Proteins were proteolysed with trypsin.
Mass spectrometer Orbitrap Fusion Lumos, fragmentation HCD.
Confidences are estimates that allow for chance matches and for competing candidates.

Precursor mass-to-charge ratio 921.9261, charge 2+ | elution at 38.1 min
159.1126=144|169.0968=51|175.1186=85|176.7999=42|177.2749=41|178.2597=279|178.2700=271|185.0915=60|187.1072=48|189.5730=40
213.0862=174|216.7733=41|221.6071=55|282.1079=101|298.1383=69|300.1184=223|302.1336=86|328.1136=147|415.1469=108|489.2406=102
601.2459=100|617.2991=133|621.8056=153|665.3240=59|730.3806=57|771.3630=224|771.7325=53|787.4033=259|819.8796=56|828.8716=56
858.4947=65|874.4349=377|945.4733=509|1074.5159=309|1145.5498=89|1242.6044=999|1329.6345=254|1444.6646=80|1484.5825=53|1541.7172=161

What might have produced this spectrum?
#1 SVDPDSPAEASGLQAQDR: secure

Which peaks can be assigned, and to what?
1242.6044 y12, 945.4733 y9, 874.4349 y8, 1074.5159 y10, 787.4033 y7, 1329.6345 y13, 771.3630 y15++, 300.1184 internal PDS, 213.0862 internal DP, 1541.7172 y15, 621.8056 y12++, 328.1136 internal DPD, 159.1126 a2, 617.2991 y5, 415.1469 internal DPDS, 489.2406 y4, 282.1079 internal PDS-H2O, 601.2459 b6, 1145.5498 y11, 302.1336 b3, 175.1186 y1, 1444.6646 y14, 298.1383 internal PAE, 185.0915 internal SP, 665.3240 y13++, 730.3806 y6, 828.8716 y16++, 169.0968 b2-H2O, 187.1072 b2